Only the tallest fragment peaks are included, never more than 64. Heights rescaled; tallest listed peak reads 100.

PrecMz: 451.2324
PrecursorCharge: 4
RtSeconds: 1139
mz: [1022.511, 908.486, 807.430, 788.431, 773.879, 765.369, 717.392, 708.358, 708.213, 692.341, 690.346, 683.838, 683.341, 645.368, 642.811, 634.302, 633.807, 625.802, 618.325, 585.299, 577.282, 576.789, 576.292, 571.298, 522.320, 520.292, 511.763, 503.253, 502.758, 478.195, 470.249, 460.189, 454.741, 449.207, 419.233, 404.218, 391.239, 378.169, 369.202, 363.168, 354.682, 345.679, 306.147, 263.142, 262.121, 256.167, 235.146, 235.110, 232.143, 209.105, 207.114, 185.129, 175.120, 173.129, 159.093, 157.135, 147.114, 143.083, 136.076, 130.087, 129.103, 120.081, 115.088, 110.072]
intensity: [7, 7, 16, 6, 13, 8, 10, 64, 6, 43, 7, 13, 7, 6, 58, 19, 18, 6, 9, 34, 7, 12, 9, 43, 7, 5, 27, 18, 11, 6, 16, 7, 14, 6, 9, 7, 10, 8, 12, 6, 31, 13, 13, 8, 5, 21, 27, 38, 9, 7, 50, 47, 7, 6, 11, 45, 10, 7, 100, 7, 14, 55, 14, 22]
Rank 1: IAAYVDFNTVHTTHGR
Conf.: very high, 99%
Modified residues: none
Elemental formula: C80H120N24O24
Matched intensity: 89%
Bonds covered: 14 of 15
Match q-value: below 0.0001
Protein match: 2-oxoacid:ferredoxin oxidoreductase subunit beta (C3Y92_08660, A0A4V0YQS2)
Matched peaks: 110.072 (Imm-H) | 115.088 (AA-CO internal) | 120.081 (Imm-F) | 136.076 (Imm-Y) | 143.083 (AA internal) | 157.135 (a2) | 175.120 (y1) | 185.129 (b2) | 207.114 (AY-CO internal) | 232.143 (y2) | 235.110 (AY internal) | 235.146 (YV-CO internal) | 256.167 (b3) | 262.121 (FN internal) | 263.142 (YV internal) | 306.147 (AAY internal) | 345.679 (y6-H2O(2+)) | 354.682 (y6(2+)) | 363.168 (FNT internal) | 369.202 (y3) | 378.169 (YVD internal) | 391.239 (a4) | 404.218 (y7(2+)) | 419.233 (b4) | 449.207 (AYVD internal) | 454.741 (y8(2+)) | 470.249 (y4) | 478.195 (DFNT internal) | 502.758 (y9-H2O(2+)) | 503.253 (y9-NH3(2+)) | 511.763 (y9(2+)) | 571.298 (y5) | 576.292 (y10-H2O(2+)) | 576.789 (y10-NH3(2+)) | 585.299 (y10(2+)) | 633.807 (y11-H2O(2+)) | 634.302 (y11-NH3(2+)) | 642.811 (y11(2+)) | 683.341 (y12-H2O(2+)) | 683.838 (y12-NH3(2+)) | 690.346 (y6-H2O) | 692.341 (y12(2+)) | 708.358 (y6) | 765.369 (y13-NH3(2+)) | 773.879 (y13(2+)) | 807.430 (y7) | 1022.511 (y9)

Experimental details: Sample details: material: cells; genotype: wild type; treatment: electron donor: ethanol; dose: 20 mM; medium: sulfate basal medium with cobalt and vitamin B12; time: mid-exponential phase. The protease here was trypsin. Instrument = Orbitrap Exploris 480; fragmentation = HCD.